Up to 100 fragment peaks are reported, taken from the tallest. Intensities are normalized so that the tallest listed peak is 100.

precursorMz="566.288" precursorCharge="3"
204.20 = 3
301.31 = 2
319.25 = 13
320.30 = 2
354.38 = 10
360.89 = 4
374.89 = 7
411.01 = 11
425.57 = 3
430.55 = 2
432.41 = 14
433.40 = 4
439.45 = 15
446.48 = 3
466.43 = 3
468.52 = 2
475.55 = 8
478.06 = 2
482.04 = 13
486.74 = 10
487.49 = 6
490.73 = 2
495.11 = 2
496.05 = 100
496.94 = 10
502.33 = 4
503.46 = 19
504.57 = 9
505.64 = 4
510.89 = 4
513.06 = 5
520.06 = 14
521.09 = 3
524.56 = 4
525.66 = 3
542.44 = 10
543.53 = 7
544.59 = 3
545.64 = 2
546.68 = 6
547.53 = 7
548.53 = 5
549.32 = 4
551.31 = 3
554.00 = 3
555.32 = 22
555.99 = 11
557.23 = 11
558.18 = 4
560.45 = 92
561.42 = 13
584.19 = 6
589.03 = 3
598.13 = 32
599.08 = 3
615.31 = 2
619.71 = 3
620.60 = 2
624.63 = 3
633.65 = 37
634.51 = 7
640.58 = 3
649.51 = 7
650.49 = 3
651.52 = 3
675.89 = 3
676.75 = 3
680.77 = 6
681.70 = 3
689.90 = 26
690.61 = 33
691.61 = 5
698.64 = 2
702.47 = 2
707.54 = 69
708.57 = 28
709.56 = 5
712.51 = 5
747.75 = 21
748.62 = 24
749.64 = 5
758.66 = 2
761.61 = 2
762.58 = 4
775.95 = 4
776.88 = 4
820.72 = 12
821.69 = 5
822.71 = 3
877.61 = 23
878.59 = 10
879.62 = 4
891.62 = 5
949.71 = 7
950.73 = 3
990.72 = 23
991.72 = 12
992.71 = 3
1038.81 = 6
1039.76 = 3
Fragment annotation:
204.20 → y2 +GK
319.25 → y3 +D
432.41 → y4 +L
503.46 → y5 +A
560.45 → y6 +G
707.54 → y7 +F
354.38 → y7++
820.72 → y8 +L
411.01 → y8++
949.71 → y9 +E
502.33 → b4
649.51 → b5 +F
748.62 → b6 +V
877.61 → b7 +E
439.45 → b7++
990.72 → b8 +L
496.05 → b8++
598.13 → b10++ +FG
633.65 → b11++ +A
689.90 → b12++ +L
747.75 → b13++ +D
301.31 → y3-H2O
542.44 → y6-H2O
433.40 → y4 13C
561.42 → y6 13C
650.49 → b5 13C
708.57 → y7 13C
749.64 → b6 13C
821.69 → y8 13C
878.59 → b7 13C
950.73 → y9 13C
991.72 → b8 13C
Sequence: SREEFVELFGALDGK 0.99
Modified residues: none; Molecular formula: C76H117N19O25; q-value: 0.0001; Neutral mass: 1695.842 Da

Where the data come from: Sample organism: Selaginella moellendorffii. Enzyme: trypsin. The measurements were made on Orbitrap Fusion Lumos. Fragment masses are of low resolution, good to about 0.5 m/z.